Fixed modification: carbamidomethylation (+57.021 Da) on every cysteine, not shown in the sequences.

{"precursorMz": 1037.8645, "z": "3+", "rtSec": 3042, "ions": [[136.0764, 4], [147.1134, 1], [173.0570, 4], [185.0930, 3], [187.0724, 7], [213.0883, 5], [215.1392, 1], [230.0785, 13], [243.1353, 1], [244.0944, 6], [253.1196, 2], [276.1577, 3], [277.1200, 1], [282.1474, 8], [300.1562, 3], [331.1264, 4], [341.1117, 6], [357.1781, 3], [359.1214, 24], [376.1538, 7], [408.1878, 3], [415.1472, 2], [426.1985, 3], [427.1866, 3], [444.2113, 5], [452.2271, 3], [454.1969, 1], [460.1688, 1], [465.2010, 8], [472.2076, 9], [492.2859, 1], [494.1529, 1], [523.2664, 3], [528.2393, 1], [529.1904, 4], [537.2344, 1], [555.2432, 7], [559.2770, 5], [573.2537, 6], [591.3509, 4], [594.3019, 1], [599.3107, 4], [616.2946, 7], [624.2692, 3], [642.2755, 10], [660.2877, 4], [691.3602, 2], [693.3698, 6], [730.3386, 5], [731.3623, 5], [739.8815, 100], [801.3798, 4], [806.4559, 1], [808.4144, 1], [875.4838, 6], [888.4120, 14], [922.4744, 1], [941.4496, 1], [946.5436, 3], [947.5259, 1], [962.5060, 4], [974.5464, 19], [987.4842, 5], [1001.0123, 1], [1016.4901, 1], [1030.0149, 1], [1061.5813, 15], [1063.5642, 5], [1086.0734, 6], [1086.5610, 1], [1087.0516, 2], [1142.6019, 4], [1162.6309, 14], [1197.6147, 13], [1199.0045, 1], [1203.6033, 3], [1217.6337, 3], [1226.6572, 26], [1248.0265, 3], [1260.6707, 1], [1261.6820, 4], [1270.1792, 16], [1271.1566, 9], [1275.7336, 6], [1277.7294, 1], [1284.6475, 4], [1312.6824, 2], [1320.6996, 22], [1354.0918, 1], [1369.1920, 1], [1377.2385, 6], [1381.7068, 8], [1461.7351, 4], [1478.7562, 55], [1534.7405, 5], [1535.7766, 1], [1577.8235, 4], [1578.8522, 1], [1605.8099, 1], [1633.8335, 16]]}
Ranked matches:
#1 DGGELTSPALGLASHQVPPSPLVSANGPGEEK [very strong, 99%]
Formula: C134H215N37O48
Error: +6.3 ppm
Matched intensity: 74%
Backbone bonds with an ion: 22 of 31
Source protein: Homer protein homolog 3 (HOMER3, Q9NSC5)
Protein's organism: Homo sapiens
Observed mass: 3110.572 Da
Fragment annotation: y1 at 147.11, b2 at 173.06, int. SP at 185.09, int. GE at 187.07, int. LT at 215.14, b3 at 230.08, int. EL at 243.14, int. GGE at 244.09, y2 at 276.16, int. PPS at 282.15, int. GEL at 300.16, a4 at 331.13, b4-H2O at 341.11, int. GGEL at 357.18, b4 at 359.12, y4-H2O at 444.21, int. SHQV at 452.23, b5-H2O at 454.20, b5 at 472.21, int. PPSPL at 492.29, b6-H2O at 555.24, y5 at 559.28, b6 at 573.25, int. PPSPLV at 591.35, y12^2 at 599.31, y6 at 616.29, b7-H2O at 642.28, b7 at 660.29, y14^2 at 691.36, y7 at 730.34, y15-NH3^2 at 731.36, y15^2 at 739.88, y8 at 801.38, b17-H2O^2 at 808.41, y9 at 888.41, b10 at 941.45, y10 at 987.48, y20^2 at 1001.01, y22^2 at 1086.07, y23^2 at 1142.60, y12 at 1197.61, y25-H2O^2 at 1217.63, y25^2 at 1226.66, y26^2 at 1270.18, y13 at 1284.65, y27^2 at 1320.70, y28^2 at 1377.24, y14 at 1381.71, y15-NH3 at 1461.74, y15 at 1478.76, b16 at 1534.74, y16 at 1577.82, b17 at 1633.83

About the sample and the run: The sample was taken from Homo sapiens. Fragmentation: HCD.